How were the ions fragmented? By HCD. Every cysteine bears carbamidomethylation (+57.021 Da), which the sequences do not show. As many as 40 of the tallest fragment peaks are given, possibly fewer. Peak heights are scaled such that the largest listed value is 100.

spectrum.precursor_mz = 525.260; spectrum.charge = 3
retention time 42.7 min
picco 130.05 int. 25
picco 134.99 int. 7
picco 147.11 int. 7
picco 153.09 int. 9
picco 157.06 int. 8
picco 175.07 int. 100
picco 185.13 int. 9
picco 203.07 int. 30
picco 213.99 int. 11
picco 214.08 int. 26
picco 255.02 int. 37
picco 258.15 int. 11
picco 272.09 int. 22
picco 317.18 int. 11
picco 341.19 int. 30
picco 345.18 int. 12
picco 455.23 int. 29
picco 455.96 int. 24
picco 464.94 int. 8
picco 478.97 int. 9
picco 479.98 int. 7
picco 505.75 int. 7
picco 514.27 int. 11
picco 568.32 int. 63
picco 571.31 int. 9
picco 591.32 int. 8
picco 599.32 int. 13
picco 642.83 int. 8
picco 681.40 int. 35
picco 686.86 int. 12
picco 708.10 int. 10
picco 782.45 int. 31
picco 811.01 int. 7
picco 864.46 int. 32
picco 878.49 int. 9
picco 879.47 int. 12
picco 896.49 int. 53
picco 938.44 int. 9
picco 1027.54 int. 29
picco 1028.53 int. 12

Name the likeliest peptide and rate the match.
DSSSGLMNTLLNGHK [99%]

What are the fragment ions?
147.11 (y1) | 341.19 (y3) | 455.23 (y4) | 568.32 (y5) | 681.40 (y6) | 782.45 (y7) | 896.49 (y8) | 514.27 (y9^2) | 599.32 (y11^2) | 203.07 (b2) | 879.47 (y8-NH3) | 505.75 (y9-NH3^2) | 272.09 (b3-H2O) | 175.07 (a2) | 258.15 (internal SGL) | 345.18 (internal SSGL)

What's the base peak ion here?
m/z 175.07 is a2: the first 2 residues (DS), charge 1+, minus CO.

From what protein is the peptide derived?
SWI/SNF-related matrix-associated actin-dependent regulator of chromatin subfamily E member 1-related (HMG20B, Q9P0W2), residues 159 to 173.

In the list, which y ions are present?
y1, y3, y4, y5, y6, y7, y8, y9 and y11.

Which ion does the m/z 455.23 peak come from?
mz=455.23; ion=y4; description=the last 4 residues (NGHK), charge 1+